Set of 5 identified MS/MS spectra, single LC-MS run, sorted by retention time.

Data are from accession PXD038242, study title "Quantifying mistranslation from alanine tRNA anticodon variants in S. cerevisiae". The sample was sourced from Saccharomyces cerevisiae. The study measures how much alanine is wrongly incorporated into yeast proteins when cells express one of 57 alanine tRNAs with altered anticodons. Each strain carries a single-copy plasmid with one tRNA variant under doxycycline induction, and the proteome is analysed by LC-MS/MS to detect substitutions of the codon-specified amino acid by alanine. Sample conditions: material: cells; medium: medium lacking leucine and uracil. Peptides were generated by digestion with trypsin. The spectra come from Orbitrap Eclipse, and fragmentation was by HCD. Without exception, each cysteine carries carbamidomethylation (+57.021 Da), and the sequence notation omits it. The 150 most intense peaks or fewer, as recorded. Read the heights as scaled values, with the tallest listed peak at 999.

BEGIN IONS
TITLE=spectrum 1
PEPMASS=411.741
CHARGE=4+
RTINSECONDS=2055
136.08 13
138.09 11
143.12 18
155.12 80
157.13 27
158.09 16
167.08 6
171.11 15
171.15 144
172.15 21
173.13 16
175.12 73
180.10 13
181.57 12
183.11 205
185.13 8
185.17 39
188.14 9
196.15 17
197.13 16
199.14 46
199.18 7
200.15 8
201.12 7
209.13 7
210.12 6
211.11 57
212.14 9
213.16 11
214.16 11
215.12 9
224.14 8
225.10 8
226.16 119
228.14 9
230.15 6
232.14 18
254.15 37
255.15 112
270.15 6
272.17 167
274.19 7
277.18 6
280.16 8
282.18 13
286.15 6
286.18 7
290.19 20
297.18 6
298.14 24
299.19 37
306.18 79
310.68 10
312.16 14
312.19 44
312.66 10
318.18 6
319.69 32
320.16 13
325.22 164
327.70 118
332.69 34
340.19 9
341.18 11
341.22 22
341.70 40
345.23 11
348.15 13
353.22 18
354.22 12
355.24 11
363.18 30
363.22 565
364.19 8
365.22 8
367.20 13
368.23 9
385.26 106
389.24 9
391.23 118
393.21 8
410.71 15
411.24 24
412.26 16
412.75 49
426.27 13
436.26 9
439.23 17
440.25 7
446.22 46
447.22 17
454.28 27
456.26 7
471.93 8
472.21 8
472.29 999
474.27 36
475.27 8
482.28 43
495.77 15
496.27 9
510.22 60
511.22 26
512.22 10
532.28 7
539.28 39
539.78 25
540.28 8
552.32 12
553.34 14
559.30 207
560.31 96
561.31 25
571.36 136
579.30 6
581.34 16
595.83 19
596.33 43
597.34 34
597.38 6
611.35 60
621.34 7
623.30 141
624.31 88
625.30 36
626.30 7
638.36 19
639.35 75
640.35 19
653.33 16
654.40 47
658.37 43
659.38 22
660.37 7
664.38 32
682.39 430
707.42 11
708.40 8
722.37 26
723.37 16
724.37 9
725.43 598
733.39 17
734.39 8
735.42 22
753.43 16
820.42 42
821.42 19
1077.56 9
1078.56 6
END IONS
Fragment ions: 143.12: imm K(ac); 158.09: y1-NH3; 175.12: y1; 185.17: a2; 213.16: b2; 274.19: y2; 341.22: b3; 367.20: y6++; 495.77: y8++; 496.27: y8++ M+1; 539.28: y9++; 539.78: y9++ M+1; 540.28: y9++ M+2; 579.30: y5-NH3; 595.83: y10++; 596.33: y5; 597.34: y5 M+1; 733.39: y6; 734.39: y6 M+1; 735.42: b13++; 820.42: y7; 821.42: y7 M+1; 1077.56: y9; 1078.56: y9 M+1
Peptide: IVQLLSK(ac)SHNAHVR (confidence 90%)
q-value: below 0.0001
Protein: 26S proteasome regulatory subunit RPN2 (RPN2, P32565)
Taxon: Saccharomyces cerevisiae

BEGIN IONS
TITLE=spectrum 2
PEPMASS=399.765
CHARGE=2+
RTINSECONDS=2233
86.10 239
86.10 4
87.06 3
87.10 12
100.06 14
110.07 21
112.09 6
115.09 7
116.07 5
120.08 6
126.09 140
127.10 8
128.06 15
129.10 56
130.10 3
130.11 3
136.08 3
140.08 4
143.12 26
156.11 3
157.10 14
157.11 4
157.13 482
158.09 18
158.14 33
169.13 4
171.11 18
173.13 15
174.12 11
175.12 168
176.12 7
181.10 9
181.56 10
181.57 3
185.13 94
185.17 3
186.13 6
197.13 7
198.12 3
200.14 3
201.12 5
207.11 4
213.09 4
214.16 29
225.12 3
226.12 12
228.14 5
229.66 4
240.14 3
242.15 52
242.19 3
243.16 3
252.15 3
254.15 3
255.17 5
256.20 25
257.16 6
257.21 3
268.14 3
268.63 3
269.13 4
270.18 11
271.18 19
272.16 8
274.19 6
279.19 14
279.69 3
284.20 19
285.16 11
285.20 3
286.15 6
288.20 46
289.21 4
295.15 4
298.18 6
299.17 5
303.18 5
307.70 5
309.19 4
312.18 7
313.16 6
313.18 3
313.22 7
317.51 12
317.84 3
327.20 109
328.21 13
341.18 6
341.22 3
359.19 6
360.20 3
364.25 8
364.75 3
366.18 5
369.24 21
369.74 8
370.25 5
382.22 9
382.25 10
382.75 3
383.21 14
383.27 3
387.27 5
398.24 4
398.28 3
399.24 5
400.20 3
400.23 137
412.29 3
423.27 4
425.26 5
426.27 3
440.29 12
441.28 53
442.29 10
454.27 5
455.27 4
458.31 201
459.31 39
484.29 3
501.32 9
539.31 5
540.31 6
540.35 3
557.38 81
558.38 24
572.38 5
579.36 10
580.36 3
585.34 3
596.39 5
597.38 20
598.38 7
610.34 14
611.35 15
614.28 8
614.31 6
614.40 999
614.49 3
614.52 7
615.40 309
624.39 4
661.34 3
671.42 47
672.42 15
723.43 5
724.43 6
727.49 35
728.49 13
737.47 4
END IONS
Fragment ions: 86.10: imm L/I; 87.10: imm L/I M+1; 112.09: imm R-NH3; 126.09: imm K(ac)-NH3; 127.10: imm K(ac)-NH3 M+1; 129.10: int(GV-CO); 130.11: int(GV-CO) M+1; 143.12: imm K(ac); 157.10: int(GV); 157.11: y1-H2O; 157.13: a2; 158.09: y1-NH3; 158.14: a2 M+1; 171.11: int(LG); 175.12: y1; 176.12: y1 M+1; 185.13: b2; 186.13: b2 M+1; 214.16: a3; 242.15: b3; 242.19: int(VK(ac)-CO); 243.16: b3 M+1; 256.20: int(K(ac)L-CO); 257.21: int(K(ac)L-CO) M+1; 270.18: int(VK(ac)); 271.18: y2-NH3; 279.19: y4++; 279.69: y4++ M+1; 284.20: int(K(ac)L); 285.20: int(K(ac)L) M+1; 288.20: y2; 289.21: y2 M+1; 307.70: y5++; 313.22: a4; 327.20: int(GVK(ac)); 328.21: int(GVK(ac)) M+1; 341.22: b4; 364.25: y6++; 364.75: y6++ M+1; 383.27: int(VK(ac)L); 440.29: int(LGVK(ac)); 441.28: y3-NH3; 442.29: y3-NH3 M+1; 458.31: y3; 459.31: y3 M+1; 540.35: y4-NH3; 557.38: y4; 558.38: y4 M+1; 597.38: y5-NH3; 598.38: y5-NH3 M+1; 614.40: y5; 615.40: y5 M+1; 727.49: y6; 728.49: y6 M+1
Peptide: ALGVK(ac)LR (confidence 99%)
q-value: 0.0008
Protein: Multiprotein-bridging factor 1 (MBF1, O14467)
Taxon: Saccharomyces cerevisiae

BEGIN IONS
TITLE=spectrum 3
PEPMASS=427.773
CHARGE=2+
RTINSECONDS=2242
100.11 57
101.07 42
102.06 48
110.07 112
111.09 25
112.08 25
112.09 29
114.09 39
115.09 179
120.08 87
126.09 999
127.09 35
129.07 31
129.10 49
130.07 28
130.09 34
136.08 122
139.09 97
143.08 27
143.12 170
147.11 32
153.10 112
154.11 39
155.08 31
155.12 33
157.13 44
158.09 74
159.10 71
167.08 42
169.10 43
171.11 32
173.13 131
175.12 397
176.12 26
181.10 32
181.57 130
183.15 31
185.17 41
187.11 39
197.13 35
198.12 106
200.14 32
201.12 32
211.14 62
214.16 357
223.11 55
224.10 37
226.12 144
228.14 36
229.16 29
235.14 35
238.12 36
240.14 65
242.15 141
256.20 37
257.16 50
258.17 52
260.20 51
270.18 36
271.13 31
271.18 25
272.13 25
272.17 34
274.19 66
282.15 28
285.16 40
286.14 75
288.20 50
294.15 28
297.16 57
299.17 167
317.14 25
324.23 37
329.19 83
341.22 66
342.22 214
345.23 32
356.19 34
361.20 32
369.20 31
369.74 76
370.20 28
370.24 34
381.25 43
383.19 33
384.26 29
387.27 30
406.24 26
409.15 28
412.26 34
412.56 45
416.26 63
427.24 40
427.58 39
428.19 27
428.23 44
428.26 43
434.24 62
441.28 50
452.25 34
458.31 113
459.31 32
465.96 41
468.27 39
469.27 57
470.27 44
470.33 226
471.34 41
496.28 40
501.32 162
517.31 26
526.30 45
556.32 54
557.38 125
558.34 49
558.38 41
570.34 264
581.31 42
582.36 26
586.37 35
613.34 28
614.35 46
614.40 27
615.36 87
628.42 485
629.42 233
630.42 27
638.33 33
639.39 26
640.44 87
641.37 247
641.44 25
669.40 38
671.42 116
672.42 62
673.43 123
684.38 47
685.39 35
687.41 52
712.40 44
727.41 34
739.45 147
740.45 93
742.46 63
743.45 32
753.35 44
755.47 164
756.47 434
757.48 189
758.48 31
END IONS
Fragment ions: 126.09: imm K(ac)-NH3; 127.09: imm K(ac)-NH3 M+1; 129.10: y1-H2O; 130.09: y1-NH3; 143.12: imm K(ac); 147.11: y1; 187.11: a2; 260.20: y2; 470.33: y4; 471.34: y4 M+1; 640.44: y5; 641.44: y5 M+1; 755.47: y6
Peptide: VDK(ac)PLLK (confidence 90%)
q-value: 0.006
Protein: Large ribosomal subunit protein uL2B (RPL2B, P0CX46)
Taxon: Saccharomyces cerevisiae

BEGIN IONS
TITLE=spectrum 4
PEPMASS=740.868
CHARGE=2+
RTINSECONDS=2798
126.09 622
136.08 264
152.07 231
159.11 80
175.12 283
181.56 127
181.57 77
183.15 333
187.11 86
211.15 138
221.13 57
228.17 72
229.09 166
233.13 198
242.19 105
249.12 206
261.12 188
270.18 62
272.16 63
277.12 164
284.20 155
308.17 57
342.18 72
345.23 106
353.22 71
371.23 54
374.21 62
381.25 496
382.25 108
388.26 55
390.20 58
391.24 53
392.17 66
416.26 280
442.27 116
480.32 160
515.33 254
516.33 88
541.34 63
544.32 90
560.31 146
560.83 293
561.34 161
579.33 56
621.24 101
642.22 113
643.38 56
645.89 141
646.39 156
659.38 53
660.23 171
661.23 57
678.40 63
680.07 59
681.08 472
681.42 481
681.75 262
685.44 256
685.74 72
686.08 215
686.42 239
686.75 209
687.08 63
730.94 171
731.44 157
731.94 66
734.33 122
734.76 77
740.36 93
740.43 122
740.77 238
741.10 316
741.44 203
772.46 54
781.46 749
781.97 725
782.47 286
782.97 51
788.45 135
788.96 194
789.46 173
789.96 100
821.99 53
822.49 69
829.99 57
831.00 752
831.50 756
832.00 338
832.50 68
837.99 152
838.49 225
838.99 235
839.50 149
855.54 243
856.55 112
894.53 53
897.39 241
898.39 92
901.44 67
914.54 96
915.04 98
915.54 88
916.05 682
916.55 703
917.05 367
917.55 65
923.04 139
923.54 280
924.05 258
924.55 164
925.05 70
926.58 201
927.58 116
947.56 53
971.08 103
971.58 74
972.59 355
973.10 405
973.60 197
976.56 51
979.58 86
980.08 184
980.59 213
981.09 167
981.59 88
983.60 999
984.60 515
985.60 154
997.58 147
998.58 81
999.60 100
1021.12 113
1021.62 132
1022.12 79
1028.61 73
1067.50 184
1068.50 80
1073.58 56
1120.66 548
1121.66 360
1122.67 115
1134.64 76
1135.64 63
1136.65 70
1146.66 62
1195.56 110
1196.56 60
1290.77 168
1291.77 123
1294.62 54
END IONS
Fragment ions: 126.09: imm K(ac)-NH3; 136.08: imm Y; 159.11: a2; 175.12: y1; 187.11: b2; 374.21: b6++; 392.17: y3; 621.24: y5; 734.33: y6; 897.39: y7; 898.39: y7 M+1; 1067.50: y8; 1068.50: y8 M+1; 1195.56: y9; 1196.56: y9 M+1; 1294.62: y10
Peptide: SVVQK(ac)YLNDCGR (confidence 90%)
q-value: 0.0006
Protein: DNA polymerase alpha catalytic subunit A (POL1, P13382)
Taxon: Saccharomyces cerevisiae

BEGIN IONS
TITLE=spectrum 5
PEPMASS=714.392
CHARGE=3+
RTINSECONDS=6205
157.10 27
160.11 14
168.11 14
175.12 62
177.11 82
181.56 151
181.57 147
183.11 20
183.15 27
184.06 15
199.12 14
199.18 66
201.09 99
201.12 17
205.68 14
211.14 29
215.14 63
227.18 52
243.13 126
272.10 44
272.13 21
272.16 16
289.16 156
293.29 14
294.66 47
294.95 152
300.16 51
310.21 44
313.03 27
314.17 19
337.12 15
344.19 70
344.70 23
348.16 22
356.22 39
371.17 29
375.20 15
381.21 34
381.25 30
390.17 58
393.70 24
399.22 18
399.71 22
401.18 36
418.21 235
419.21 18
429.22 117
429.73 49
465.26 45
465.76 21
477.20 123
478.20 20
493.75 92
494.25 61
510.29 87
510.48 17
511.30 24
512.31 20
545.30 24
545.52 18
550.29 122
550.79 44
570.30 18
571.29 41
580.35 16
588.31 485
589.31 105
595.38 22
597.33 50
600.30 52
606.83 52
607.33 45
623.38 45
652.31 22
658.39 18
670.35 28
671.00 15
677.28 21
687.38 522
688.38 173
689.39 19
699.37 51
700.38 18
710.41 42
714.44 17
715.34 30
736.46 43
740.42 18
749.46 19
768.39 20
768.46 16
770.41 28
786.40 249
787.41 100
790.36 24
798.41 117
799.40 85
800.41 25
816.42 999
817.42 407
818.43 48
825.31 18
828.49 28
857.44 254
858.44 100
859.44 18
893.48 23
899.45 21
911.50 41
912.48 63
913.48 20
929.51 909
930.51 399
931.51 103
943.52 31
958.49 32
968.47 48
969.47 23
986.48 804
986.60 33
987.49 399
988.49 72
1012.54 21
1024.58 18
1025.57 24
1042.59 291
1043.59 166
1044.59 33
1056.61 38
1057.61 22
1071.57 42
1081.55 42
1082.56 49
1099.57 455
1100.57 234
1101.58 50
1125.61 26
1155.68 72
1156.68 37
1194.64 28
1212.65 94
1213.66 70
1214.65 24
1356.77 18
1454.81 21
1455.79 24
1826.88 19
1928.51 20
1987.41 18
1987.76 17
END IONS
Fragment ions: 157.10: a2; 175.12: y1; 183.15: int(PI-CO); 199.18: int(LL-CO); 201.09: int(AE); 211.14: int(PI); 215.14: int(EL-CO); 227.18: int(LL); 243.13: int(EL); 272.13: y2-NH3; 272.16: int(K(ac)E-CO); 289.16: y2; 294.66: y4++; 300.16: int(K(ac)E); 310.21: int(PIV); 314.17: int(AEL); 344.19: y5++; 344.70: y5++ M+1; 348.16: b3; 356.22: int(ELL); 381.21: int(EVK(ac)-H2O); 381.25: int(PIVA); 390.17: int(PYE); 399.22: int(EVK(ac)); 399.71: y6-H2O++; 401.18: y3-NH3; 418.21: y3; 419.21: y3 M+1; 465.26: y7++; 465.76: y7++ M+1; 477.20: b4; 478.20: b4 M+1; 510.29: int(PIVAE); 511.30: int(PIVAE) M+1; 512.31: int(LEVK(ac)); 570.30: y4-H2O; 571.29: y4-NH3; 588.31: y4; 589.31: y4 M+1; 600.30: int(PYEPI); 623.38: int(PIVAEL); 670.35: y5-NH3; 687.38: y5; 688.38: y5 M+1; 689.39: y5 M+2; 699.37: int(PYEPIV); 700.38: int(PYEPIV) M+1; 768.39: b7-H2O; 786.40: b7; 787.41: b7 M+1; 798.41: y6-H2O; 799.40: y6-NH3; 800.41: y6-NH3 M+1; 816.42: y6; 817.42: y6 M+1; 818.43: y6 M+2; 857.44: b8; 858.44: b8 M+1; 911.50: y7-H2O; 912.48: y7-NH3; 913.48: y7-NH3 M+1; 929.51: y7; 930.51: y7 M+1; 931.51: y7 M+2; 958.49: a9; 968.47: b9-H2O; 986.48: b9; 987.49: b9 M+1; 988.49: b9 M+2; 1024.58: y8-H2O; 1025.57: y8-NH3; 1042.59: y8; 1043.59: y8 M+1; 1044.59: y8 M+2; 1071.57: a10; 1081.55: b10-H2O; 1082.56: b10-H2O M+1; 1099.57: b10; 1100.57: b10 M+1; 1101.58: b10 M+2; 1155.68: y9; 1156.68: y9 M+1; 1194.64: b11-H2O; 1212.65: b11; 1213.66: b11 M+1; 1214.65: b11 M+2
Peptide: SPYEPIVAELLLEVK(ac)ENR (confidence 99%)
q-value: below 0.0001
Protein: Vacuolar membrane protease (PFF1, P38244)
Taxon: Saccharomyces cerevisiae